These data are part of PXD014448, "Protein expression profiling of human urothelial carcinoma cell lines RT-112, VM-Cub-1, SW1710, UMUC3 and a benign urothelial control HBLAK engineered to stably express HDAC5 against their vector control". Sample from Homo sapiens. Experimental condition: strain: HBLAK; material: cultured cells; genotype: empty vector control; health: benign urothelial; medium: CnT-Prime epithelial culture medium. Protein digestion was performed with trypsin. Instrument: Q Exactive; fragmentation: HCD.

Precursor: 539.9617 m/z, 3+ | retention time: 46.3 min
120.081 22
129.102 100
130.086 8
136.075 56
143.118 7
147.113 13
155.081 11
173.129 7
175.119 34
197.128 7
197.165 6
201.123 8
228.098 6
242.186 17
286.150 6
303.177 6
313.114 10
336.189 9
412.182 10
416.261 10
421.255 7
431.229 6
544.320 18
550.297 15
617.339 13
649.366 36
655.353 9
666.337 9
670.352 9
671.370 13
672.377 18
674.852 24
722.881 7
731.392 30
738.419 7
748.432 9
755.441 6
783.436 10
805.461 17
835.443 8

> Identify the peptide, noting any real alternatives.
[+57.0215]-VIDRELYQQLQR (probable, 85%)

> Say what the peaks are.
  129.10 a1
  136.08 Y immonium
  175.12 y1
  242.19 a2
  286.15 y2-NH3
  303.18 y2
  416.26 y3
  544.32 y4
  617.34 y9++
  655.35 y5-NH3
  666.34 y10-NH3++
  670.35 b5
  672.38 y5
  674.85 y10++
  722.88 y11-NH3++
  731.39 y11++
  755.44 a6
  783.44 b6
  835.44 y6

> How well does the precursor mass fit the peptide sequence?
The computed m/z is 539.9618; the error is therefore -0.1 ppm.

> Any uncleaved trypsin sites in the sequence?
The number of missed sites is 1: after R4.